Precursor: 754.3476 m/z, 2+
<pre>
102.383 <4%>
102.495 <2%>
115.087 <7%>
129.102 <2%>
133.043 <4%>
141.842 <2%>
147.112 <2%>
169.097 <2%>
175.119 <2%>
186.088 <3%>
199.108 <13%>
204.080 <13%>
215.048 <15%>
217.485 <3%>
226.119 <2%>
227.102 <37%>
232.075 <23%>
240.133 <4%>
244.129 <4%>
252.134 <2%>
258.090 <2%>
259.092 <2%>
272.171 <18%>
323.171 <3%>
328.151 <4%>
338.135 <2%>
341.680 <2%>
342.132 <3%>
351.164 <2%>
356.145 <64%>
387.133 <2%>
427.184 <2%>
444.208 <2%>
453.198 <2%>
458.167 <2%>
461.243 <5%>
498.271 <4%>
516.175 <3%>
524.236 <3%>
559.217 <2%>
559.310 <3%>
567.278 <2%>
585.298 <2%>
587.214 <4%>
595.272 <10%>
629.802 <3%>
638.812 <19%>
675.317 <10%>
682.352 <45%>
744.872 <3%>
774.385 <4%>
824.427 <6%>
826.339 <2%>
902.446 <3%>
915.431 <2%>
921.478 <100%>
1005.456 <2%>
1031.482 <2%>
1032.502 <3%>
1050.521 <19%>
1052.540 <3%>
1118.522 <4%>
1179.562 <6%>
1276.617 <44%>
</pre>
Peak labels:
- 921.478: y9
- 356.145: PEE internal
- 682.352: y6
- 1276.617: y12
- 227.102: PE internal
- 232.075: b2
- 1050.521: y10
- 638.812: y12^2
- 272.171: y2
- 199.108: PE-CO internal
- 204.080: a2
- 595.272: PEEPAA internal
- 1179.562: y11
- 824.427: y8
- 461.243: y9^2
- 498.271: y4
- 587.214: b5
- 133.043: imm. C(cam)
- 240.133: PAA internal
- 1032.502: y10-H2O
- 629.802: y12-H2O^2
- 516.175: C[+57.0215]PEE internal
- 524.236: PEEPA internal
- 427.184: EEPA internal
- 458.167: b4
- 169.097: PA internal
- 175.119: y1
- 559.217: a5
- 259.092: EE internal
- 453.198: PEEP internal
- 826.339: b8
- 585.298: y5
- 338.135: PEE-H2O internal
- 387.133: C[+57.0215]PE internal
- 258.090: C[+57.0215]P internal
Best match: AC[+57.0215]PEEPAAPSPEPR
Confidence in the match: secure
Alternatives: none in contention
Modifications: carbamidomethylation on C2; Formula: C63H98N18O23S; Calculated mass: 1506.6773 Da; Share of listed intensity explained: 83%; Cleavages seen: 10 of 13; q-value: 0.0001; Source protein: Kelch repeat and BTB domain-containing protein 11 (KBTBD11, O94819); Protein positions: 98-111; Stretches of unproven order: A1-C2, P11-E12

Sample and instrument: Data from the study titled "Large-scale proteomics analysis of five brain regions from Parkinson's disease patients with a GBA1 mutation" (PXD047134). The sample is from Homo sapiens. The sample: material: brain tissue; clinical group: idiopathic Parkinson's disease. Proteolysis: trypsin. The spectra come from Q Exactive HF, and fragmentation was by HCD.